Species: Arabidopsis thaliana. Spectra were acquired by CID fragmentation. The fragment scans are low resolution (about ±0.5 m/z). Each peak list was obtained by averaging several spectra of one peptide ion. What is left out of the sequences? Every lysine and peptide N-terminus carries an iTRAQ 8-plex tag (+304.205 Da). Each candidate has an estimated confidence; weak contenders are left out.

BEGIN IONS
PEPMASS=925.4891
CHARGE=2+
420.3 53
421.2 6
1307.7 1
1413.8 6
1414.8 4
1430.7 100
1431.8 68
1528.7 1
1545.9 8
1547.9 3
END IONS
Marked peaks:
m/z 1430.7: y12
m/z 420.3: b1 +D
m/z 1547.9: b11
m/z 1413.8: y12-17
m/z 421.2: b1+i
m/z 1414.8: y12-17+i
m/z 1431.8: y12+i
Call: DPSFNQLAEQLQR 0.60